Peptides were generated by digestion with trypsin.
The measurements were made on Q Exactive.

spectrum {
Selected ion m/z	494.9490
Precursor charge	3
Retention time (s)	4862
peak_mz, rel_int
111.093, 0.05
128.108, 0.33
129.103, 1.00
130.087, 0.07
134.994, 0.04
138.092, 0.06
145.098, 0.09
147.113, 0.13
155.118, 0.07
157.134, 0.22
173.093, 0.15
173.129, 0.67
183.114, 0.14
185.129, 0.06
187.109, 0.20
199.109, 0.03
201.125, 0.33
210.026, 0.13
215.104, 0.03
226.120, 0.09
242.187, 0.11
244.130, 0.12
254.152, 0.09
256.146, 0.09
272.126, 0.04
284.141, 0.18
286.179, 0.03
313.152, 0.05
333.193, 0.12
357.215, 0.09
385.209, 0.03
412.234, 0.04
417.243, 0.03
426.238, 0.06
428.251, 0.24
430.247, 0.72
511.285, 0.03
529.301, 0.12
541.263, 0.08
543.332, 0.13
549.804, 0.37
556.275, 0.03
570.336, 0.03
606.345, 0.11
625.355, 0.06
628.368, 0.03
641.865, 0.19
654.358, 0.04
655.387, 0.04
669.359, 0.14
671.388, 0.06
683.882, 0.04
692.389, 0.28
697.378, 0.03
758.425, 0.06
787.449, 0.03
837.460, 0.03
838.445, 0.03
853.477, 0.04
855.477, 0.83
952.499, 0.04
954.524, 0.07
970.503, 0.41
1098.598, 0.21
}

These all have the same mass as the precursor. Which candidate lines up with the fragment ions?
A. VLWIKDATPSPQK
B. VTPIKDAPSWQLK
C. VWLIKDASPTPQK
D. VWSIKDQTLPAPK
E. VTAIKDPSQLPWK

E

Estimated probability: 99%
Ions assigned:
mz,ion
129.10,y1-H2O
855.48,y7
430.25,y3
173.13,a2
970.50,y8
549.80,y9 2+
201.13,b2
692.39,y12 2+
428.25,internal AIKD
157.13,internal AI-CO
1098.60,y9
641.87,y11 2+
284.14,internal PW
173.09,internal TA
183.11,b2-H2O
147.11,y1
543.33,y4
244.13,internal KD
333.19,y2
242.19,internal IK
606.35,y10 2+
145.10,internal TA-CO
357.22,internal IKD
254.15,b3-H2O
256.15,internal PW-CO
130.09,y1-NH3
426.24,internal PSQL
185.13,internal AI
758.43,y6
671.39,y5
313.15,internal PSQ
412.23,y3-H2O
952.50,y8-H2O
654.36,y5-NH3
683.88,y12-NH3 2+
837.46,y7-H2O
286.18,internal TAI
628.37,b6
838.45,y7-NH3